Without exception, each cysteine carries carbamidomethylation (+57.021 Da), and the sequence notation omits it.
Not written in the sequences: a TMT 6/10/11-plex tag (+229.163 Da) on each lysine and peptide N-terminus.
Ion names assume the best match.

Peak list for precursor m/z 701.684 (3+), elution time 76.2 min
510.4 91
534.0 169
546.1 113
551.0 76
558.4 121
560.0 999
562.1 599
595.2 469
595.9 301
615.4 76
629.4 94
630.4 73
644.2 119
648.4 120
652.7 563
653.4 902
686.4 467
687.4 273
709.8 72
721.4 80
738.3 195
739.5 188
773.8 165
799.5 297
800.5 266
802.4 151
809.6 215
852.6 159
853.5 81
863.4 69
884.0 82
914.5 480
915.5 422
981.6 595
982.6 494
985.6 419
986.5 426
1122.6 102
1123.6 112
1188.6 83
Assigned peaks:
551.0	b8-H2O++
558.4	y4+
560.0	b8++
562.1	y10++
595.2	b9++
629.4	y5+
652.7	b10++
686.4	y6+
687.4	y6+ M+1
709.8	b11++
721.4	b5-H2O+
738.3	b12++
773.8	b13++
799.5	y7+
802.4	b14++
852.6	b6+
853.5	b6+ M+1
914.5	y8+
981.6	b7+
985.6	y9+
1122.6	y10+
Top candidate: TSAYSLEHADLGAGYYR, almost certain
Elemental formula: C91[13C]4H140N23[15N]O30
Share of listed intensity explained: 60%
Taxon: Homo sapiens
Precursor neutral mass: 2102.030 Da

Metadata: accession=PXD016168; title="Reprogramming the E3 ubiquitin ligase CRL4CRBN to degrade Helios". The sample was prepared from Homo sapiens. The study develops small-molecule molecular glues that reprogram the CRL4-CRBN E3 ligase to degrade the Treg transcription factor Helios. Global proteomics in Jurkat cells treated with DMSO (triplicate) or 1 µM of compound ALV1 or ALV2 for 4 hours assesses degradation selectivity, with all conditions multiplexed in one TMT 11-plex pool analysed as 24 fractions. Experimental condition: run type: fraction series; strain: Jurkat; material: cells; health: T-cell acute lymphoblastic leukemia cell line; time: 4 hours; tmt channels: vehicle (DMSO) x3, ALV1 1 µM, ALV2 1 µM; fraction: 16. Proteins were cut into peptides with trypsin. Which instrument and fragmentation? Orbitrap Fusion Lumos and CID. MS2 resolution: low (0.5 m/z tolerance).